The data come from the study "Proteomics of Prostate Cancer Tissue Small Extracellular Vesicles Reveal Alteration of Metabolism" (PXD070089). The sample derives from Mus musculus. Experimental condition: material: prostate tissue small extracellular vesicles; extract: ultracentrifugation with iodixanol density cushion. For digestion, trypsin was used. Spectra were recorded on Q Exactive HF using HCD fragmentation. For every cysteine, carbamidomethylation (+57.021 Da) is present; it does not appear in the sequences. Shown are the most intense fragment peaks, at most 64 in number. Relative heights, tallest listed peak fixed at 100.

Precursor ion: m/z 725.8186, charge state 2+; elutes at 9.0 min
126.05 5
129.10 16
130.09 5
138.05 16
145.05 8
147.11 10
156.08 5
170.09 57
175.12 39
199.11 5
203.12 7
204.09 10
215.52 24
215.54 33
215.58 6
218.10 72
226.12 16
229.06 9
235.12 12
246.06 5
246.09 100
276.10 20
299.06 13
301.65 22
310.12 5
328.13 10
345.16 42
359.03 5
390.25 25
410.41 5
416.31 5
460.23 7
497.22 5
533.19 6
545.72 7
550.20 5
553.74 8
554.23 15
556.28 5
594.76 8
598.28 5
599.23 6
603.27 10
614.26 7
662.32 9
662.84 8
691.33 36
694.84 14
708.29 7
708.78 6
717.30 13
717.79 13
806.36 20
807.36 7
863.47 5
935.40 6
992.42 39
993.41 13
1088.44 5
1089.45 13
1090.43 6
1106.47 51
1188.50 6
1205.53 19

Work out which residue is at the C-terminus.
R = arginine.

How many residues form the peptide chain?
Length: 13 residues.

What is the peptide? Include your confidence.
NMVNGEDGEDSKR (secure)

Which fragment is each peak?
b2 (246.09); a2 (218.10); y10 (1106.47); b3 (345.16); y1 (175.12); y9 (992.42); y6 (691.33); y3 (390.25); y7 (806.36); y11 (1205.53); prec-17^2 (717.30); y10-17 (1089.45); y11^2 (603.27); b3-17 (328.13); b2-17 (229.06); y11-17^2 (594.76); y10^2 (553.74); y11-17 (1188.50); y8 (935.40)

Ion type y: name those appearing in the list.
y1, y3, y6, y7, y8, y9, y10 and y11.

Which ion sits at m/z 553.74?
m/z 553.74 corresponds to y10^2, i.e. the last 10 residues (NGEDGEDSKR), charge 2+.

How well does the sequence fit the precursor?
From the calculated m/z, 725.8150, an error of +5.0 ppm follows.

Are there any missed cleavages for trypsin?
1 skipped, after K12.